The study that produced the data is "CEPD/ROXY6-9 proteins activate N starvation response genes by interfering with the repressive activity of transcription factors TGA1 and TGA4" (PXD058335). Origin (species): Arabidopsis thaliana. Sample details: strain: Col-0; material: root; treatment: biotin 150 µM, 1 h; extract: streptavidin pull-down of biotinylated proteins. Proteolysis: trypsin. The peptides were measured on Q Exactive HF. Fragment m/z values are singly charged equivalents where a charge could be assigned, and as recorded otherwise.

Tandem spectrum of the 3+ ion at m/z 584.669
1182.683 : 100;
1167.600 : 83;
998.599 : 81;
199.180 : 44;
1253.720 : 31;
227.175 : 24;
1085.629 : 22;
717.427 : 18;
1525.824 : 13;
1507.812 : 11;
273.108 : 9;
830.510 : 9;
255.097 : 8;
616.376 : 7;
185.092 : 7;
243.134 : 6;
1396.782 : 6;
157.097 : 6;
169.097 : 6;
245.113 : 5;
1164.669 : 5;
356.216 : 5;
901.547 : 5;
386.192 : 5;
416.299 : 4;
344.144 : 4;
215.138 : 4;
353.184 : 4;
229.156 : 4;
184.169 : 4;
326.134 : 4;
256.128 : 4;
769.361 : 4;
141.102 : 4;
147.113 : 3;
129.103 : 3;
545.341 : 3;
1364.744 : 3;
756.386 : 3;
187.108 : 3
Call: LLEE(me)APSPALTAELRK 90%
Modifications: methylation on E4 | Elemental formula: C78H134N20O25 | Calculated monoisotopic mass: 1750.9829 Da | Bond coverage: 13 of 15 | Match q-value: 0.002 | Order not shown by the fragments: L14-R15
Peaks accounted for: 129.103 is y1-H2O | 141.102 is int AP-CO | 147.113 is y1 | 157.097 is int PS-CO | 169.097 is int AP | 185.092 is int PS | 199.180 is a2 | 215.138 is int LT | 227.175 is b2 | 243.134 is int LE | 245.113 is int EE(me)-CO | 255.097 is int EE(me)-H2O | 256.128 is int APS | 273.108 is int EE(me) | 326.134 is int EE(me)A-H2O | 344.144 is int EE(me)A | 353.184 is int APSP | 356.216 is b3 | 386.192 is int LEE(me) | 416.299 is y3 | 545.341 is y4 | 616.376 is y5 | 717.427 is y6 | 830.510 is y7 | 901.547 is y8 | 998.599 is y9 | 1085.629 is y10 | 1164.669 is y11-H2O | 1182.683 is y11 | 1253.720 is y12 | 1396.782 is y13 | 1507.812 is y14-H2O | 1525.824 is y14